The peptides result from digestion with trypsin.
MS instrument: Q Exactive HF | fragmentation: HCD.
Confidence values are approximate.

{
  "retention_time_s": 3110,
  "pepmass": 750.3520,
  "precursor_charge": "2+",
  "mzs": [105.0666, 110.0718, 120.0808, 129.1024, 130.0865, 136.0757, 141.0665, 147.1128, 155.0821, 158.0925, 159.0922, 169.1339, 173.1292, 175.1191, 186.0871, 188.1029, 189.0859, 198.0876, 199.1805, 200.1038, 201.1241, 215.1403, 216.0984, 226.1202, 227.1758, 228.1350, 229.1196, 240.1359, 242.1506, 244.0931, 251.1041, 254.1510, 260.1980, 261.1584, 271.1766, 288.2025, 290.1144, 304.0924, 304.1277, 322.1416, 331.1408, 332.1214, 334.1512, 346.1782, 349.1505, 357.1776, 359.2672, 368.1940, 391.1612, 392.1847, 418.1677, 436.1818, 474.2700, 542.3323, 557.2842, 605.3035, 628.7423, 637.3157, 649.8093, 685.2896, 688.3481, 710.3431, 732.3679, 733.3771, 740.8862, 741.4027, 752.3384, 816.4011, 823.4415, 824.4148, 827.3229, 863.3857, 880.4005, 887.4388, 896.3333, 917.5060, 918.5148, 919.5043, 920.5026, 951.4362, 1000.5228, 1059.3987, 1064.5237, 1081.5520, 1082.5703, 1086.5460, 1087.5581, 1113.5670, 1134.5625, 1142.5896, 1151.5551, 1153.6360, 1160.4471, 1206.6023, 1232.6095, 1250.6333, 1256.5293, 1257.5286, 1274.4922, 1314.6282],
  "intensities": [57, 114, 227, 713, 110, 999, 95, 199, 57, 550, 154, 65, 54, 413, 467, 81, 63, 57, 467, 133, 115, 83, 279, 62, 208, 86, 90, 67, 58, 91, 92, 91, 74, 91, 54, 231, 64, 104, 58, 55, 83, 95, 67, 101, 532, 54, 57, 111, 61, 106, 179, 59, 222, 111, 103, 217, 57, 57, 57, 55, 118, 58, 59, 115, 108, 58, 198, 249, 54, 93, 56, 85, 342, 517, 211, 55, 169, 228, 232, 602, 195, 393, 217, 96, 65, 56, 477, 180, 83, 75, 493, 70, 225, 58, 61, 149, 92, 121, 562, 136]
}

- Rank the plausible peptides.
  NAYSLAQM(+15.99)MGELR (confidence 95%)

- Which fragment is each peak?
  immonium Y 136.0757 | a2 158.0925 | y1 175.1191 | b2 186.0871 | y2-17 271.1766 | y2 288.2025 | int. AYS-18 304.1277 | int. AYS 322.1416 | b3-18 331.1408 | b3-17 332.1214 | b3 349.1505 | b4-18 418.1677 | b4 436.1818 | y4 474.2700 | y5 605.3035 | y6-64 688.3481 | y6 752.3384 | y7-64 816.4011 | y7 880.4005 | y8-64 887.4388 | y8 951.4362 | y9-64 1000.5228 | y9 1064.5237 | y10-64 1087.5581 | y10 1151.5551 | y11 1314.6282

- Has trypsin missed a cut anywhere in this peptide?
  Zero missed sites.